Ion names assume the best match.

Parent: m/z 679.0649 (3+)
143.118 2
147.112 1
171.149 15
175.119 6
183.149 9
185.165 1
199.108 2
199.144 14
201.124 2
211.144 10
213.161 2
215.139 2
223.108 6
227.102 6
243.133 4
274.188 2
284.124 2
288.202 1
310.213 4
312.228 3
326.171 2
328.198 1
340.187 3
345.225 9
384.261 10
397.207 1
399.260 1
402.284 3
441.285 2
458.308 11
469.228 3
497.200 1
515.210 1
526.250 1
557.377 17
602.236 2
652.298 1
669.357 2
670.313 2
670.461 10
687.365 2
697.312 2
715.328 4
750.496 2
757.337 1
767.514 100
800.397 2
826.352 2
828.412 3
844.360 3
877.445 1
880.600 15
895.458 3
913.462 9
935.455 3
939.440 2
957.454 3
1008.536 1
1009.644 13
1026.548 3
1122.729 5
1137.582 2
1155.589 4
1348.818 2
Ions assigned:
175.119	y1
288.202	y2
345.225	y3
458.308	y4
557.377	y5
670.461	y6
767.514	y7
384.261	y7²⁺
880.600	y8
1009.644	y9
1122.729	y10
1348.818	y12
199.144	b2
312.228	b3
399.260	b4
687.365	b8
913.462	b10
1026.548	b11
1155.589	b12
328.198	y3-NH3
441.285	y4-NH3
669.357	b8-H2O
895.458	b10-H2O
1008.536	b11-H2O
1137.582	b12-H2O
171.149	a2
183.149	int. LP-CO
185.165	int. VL-CO
199.108	int. PE-CO
201.124	int. LS
211.144	int. LP
213.161	int. VL
215.139	int. EL-CO
227.102	int. PE
243.133	int. EL
284.124	int. GPE
310.213	int. PLV
340.187	int. PEL
397.207	int. GPEL
469.228	int. PELE
Hits:
1) VVLSSGSGPELELPLVLGLR (99%)
Formula: C92H159N23O28
Calculated mass: 2034.1725 Da
Precursor error: +0.2 ppm
Share of listed intensity explained: 85%
Bond coverage: 14 of 19
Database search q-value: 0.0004
Observed mass: 2034.173 Da

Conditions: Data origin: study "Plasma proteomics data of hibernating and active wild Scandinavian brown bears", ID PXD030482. This one is from Ursus arctos arctos. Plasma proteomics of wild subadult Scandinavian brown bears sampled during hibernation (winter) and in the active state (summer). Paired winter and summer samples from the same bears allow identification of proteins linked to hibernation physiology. Experimental condition: material: blood plasma (EDTA); extract: 50K MWCO filter permeate. enzyme=trypsin. Acquisition: HCD on Q Exactive HF.